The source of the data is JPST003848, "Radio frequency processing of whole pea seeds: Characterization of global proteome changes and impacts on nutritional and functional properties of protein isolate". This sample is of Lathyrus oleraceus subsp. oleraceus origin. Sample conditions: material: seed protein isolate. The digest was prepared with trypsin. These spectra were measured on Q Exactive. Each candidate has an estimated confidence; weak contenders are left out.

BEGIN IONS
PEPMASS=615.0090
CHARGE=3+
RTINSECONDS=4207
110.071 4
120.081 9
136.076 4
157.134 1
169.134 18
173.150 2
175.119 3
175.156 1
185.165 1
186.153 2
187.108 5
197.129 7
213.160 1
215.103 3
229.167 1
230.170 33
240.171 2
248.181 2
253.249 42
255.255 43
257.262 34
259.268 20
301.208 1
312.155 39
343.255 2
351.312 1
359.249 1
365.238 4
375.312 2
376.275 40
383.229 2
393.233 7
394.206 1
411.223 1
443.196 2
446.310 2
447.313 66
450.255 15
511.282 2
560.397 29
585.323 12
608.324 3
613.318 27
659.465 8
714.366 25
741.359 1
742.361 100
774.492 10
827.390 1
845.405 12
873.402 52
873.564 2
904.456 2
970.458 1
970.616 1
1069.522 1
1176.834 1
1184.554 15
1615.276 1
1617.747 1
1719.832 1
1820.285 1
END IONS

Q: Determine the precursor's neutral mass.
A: 1842.005 Da = 3 × (m/z − 1.00728).

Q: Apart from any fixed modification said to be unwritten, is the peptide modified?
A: Yes, it is modified: a TMT 6/10/11-plex tag on the N-terminus and a TMT 6/10/11-plex tag on K12.

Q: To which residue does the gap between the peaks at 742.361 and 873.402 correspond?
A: The residue mass of methionine (M) is 131.040, which matches the gap of 131.041.

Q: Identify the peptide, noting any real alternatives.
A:
- (+229.16)-YGYEMPVDVLAK(+229.16) [confident, 99%]

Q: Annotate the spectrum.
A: 376.28 [y1] | 447.31 [y2] | 560.40 [y3] | 659.47 [y4] | 774.49 [y5] | 873.56 [y6] | 970.62 [y7] | 393.23 [b1] | 450.26 [b2] | 613.32 [b3] | 742.36 [b4] | 873.40 [b5] | 970.46 [b6] | 1069.52 [b7] | 1184.55 [b8] | 359.25 [y1-NH3] | 365.24 [a1] | 585.32 [a3] | 714.37 [a4] | 845.41 [a5] | 169.13 [internal PV-CO] | 185.17 [internal VL-CO] | 187.11 [internal VD-CO] | 197.13 [internal PV] | 213.16 [internal VL] | 215.10 [internal VD] | 312.16 [internal PVD] | 411.22 [internal PVDV] | 443.20 [internal MPVD] | 136.08 [Y immonium] | 230.17 [tag ion]

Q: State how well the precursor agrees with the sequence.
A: The calculated m/z comes out at 615.0074, for an error of +2.6 ppm.